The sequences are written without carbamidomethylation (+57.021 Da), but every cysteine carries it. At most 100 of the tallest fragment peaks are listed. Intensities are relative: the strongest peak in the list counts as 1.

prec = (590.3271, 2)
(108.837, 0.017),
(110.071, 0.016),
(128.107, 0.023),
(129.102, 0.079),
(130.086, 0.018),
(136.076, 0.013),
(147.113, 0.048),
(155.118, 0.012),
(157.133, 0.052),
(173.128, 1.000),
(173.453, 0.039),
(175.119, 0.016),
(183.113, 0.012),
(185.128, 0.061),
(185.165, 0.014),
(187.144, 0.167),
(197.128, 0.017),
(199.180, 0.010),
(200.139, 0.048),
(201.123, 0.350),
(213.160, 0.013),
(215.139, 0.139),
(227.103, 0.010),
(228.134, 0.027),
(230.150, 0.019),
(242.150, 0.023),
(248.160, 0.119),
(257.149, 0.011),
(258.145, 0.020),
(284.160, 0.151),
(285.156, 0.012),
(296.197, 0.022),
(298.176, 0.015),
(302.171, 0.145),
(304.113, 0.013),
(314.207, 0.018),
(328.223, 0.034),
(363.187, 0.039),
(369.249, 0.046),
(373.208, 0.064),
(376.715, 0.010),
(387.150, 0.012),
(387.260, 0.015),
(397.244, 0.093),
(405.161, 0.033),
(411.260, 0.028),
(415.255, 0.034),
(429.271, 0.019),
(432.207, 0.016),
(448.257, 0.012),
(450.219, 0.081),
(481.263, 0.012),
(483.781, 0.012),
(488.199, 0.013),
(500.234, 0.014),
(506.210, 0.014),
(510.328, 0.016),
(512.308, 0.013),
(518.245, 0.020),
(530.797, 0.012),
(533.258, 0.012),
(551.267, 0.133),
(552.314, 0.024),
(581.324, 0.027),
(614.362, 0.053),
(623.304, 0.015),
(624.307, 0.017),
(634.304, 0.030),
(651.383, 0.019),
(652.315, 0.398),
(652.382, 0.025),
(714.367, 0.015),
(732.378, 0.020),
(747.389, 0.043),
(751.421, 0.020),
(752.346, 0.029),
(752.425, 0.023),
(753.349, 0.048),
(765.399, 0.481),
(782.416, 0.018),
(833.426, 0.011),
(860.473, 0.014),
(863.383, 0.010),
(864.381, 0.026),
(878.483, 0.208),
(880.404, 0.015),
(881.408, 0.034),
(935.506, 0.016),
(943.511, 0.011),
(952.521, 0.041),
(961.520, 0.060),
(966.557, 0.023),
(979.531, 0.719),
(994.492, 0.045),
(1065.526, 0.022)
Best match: TVTLLTTSDTK
How sure: high, 99%
Modified residues: none | Chemical formula: C50H90N12O20 | Theoretical neutral mass: 1178.6394 Da | Precursor mass error: +0.2 ppm | Share of listed intensity explained: 79% | Cleavages seen: 9 of 10 | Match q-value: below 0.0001 | From protein: Nucleotide-binding protein SMUL_0145 (SMUL_0145, A0AA86E162) | Location: 50-60 | Taxon: Sulfurospirillum multivorans | Order not fixed by the main ion series: T1-V2
Ion assignments: [(147.113, "y1 +K"), (248.160, "y2 +T"), (363.187, "y3 +D"), (450.219, "y4 +S"), (551.267, "y5 +T"), (652.315, "y6 +T"), (765.399, "y7 +L"), (878.483, "y8 +L"), (979.531, "y9 +T"), (201.123, "b2 +TV"), (302.171, "b3 +T"), (415.255, "b4 +L"), (129.102, "y1-H2O"), (130.086, "y1-NH3"), (230.150, "y2-H2O"), (432.207, "y4-H2O"), (533.258, "y5-H2O"), (634.304, "y6-H2O"), (747.389, "y7-H2O"), (860.473, "y8-H2O"), (961.520, "y9-H2O"), (481.263, "y9-H2O++"), (530.797, "y10-H2O++"), (183.113, "b2-H2O"), (284.160, "b3-H2O"), (397.244, "b4-H2O"), (510.328, "b5-H2O"), (173.128, "a2"), (387.260, "a4"), (581.324, "p-H2O++"), (187.144, "int TL-CO"), (197.128, "int TL-H2O"), (215.139, "int TL"), (296.197, "int VTL-H2O"), (304.113, "int TSD"), (314.207, "int VTL"), (328.223, "int TLL"), (405.161, "int TTSD"), (429.271, "int TLLT")]

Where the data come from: Organisms in this study: Sulfurospirillum multivorans and Sulfurospirillum cavolei NBRC 109482. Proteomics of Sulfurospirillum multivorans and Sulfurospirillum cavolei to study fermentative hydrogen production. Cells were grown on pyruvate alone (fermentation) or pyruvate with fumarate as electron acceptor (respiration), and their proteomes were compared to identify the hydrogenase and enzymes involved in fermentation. Cells lysed by bead mill; crude extract run briefly into SDS gel, band excised, reduced, alkylated, trypsin digested, ZipTip desalted; nano-LC C18 90 min gradient, Orbitrap Fusion DDA with HCD. Experimental condition: material: cells; extract: crude extract, short SDS gel cleanup. The enzyme used for digestion was trypsin. MS2 spectra: HCD, acquired on Orbitrap Fusion.